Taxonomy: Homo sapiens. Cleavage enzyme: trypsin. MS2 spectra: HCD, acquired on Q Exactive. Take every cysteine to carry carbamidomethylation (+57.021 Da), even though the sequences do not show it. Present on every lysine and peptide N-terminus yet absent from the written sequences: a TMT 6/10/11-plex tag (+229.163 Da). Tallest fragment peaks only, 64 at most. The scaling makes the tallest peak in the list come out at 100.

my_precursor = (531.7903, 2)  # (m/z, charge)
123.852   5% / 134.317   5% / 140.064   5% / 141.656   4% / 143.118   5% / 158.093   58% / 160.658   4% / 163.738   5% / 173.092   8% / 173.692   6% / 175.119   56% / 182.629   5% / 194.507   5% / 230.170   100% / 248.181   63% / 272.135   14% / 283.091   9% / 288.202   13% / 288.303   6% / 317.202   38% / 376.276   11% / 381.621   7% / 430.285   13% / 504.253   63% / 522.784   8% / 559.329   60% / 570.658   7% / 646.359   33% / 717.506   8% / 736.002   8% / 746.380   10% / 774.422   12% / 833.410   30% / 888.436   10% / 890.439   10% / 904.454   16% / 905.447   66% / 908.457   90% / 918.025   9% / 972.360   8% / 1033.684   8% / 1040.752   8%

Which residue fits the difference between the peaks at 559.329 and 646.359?
The distance between the peaks is 87.030, which fits the residue mass of serine (S), 87.032.

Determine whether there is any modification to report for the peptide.
Negative.

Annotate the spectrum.
158.093 (y1-NH3), 175.119 (y1), 230.170 (cleaved tag), 272.135 (y3-NH3), 317.202 (b1), 430.285 (b2), 504.253 (y5), 522.784 (prec-H2O^2), 559.329 (b3), 646.359 (b4), 746.380 (y7), 774.422 (b5)

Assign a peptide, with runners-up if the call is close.
SLESQGGR
Posterior probability: 0.95

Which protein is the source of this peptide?
CWF19-like protein 2 (CWF19L2, Q2TBE0), residues 566 to 573.

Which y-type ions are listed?
y1, y5 and y7.

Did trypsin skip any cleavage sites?
None were missed.

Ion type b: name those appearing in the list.
b1, b2, b3, b4 and b5.